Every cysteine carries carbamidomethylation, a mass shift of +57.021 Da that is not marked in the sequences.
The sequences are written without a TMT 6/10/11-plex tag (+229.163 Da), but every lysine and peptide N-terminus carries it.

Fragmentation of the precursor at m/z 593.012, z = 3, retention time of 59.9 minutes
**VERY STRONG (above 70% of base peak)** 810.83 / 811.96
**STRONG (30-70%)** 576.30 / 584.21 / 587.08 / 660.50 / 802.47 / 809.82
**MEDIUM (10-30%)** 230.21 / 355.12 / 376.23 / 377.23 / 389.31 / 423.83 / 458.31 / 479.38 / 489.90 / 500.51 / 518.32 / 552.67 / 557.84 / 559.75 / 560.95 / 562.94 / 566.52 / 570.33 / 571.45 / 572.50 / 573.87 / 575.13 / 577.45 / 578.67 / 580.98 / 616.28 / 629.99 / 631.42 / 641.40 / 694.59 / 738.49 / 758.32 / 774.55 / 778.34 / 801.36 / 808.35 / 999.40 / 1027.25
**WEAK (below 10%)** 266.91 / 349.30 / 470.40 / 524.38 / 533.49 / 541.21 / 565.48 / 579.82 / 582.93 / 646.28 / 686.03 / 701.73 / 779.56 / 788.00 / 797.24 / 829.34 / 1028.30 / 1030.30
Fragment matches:
458.31  y4
500.51  y7^2
573.87  y8^2
694.59  y10^2
518.32  b2
631.42  b3
778.34  b4
660.50  b7^2
587.08  precursor-H2O^3
Plausible peptides:
* CQIFPSKPVSR 98%
Molecular formula: C74[13C]8H135N19[15N]2O20S; Theoretical neutral mass: 1776.0122 Da; Intensity explained: 19%; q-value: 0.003

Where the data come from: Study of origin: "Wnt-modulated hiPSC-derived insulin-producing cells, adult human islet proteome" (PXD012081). The sample was prepared from Homo sapiens. The sample: run type: fraction series; material: hiPSC-derived pancreatic endocrine cells and adult pancreatic islets (mixed in TMT pool); extract: basic pH reversed-phase peptide fraction. Digest: trypsin. The instrument was Orbitrap Fusion, and the fragmentation method was CID. Fragment tolerance: 0.5 m/z.